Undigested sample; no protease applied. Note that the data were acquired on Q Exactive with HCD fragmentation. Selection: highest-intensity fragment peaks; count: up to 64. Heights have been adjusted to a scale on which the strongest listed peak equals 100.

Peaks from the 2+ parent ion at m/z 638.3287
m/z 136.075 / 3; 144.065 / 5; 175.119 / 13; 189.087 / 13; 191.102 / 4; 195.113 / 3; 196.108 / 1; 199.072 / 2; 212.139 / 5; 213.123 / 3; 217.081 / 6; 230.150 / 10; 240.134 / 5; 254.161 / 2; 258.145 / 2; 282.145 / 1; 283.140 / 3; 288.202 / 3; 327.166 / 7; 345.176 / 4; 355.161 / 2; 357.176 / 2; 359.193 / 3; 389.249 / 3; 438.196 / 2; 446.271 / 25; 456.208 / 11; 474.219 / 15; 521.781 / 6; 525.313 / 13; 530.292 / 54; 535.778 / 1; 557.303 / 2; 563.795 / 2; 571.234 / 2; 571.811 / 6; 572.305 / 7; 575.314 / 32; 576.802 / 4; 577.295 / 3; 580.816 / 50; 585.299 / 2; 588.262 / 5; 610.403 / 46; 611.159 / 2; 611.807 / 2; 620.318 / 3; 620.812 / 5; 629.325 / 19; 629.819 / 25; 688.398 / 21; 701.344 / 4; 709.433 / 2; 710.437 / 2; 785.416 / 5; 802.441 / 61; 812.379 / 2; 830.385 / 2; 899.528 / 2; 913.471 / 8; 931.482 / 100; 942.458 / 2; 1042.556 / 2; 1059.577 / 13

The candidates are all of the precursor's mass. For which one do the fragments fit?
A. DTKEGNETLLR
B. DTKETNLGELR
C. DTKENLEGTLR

C fits best. Matched fragment ions of the b and y series: 11 for A, 10 for B and 17 for C.

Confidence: 99%
Annotation:
175.12	y1
288.20	y2
389.25	y3
446.27	y4
575.31	y5
688.40	y6
802.44	y7
931.48	y8
1059.58	y9
530.29	y9 2+
580.82	y10 2+
217.08	b2
345.18	b3
474.22	b4
588.26	b5
701.34	b6
830.39	b7
557.30	y5-H2O
785.42	y7-NH3
913.47	y8-H2O
1042.56	y9-NH3
521.78	y9-NH3 2+
571.81	y10-H2O 2+
572.31	y10-NH3 2+
199.07	b2-H2O
327.17	b3-H2O
456.21	b4-H2O
571.23	b5-NH3
812.38	b7-H2O
189.09	a2
629.33	parent-H2O 2+
629.82	parent-NH3 2+
212.14	int(TK-H2O)
230.15	int(TK)
240.13	int(KE-H2O)
258.15	int(KE)
357.18	int(ENL)
359.19	int(TKE)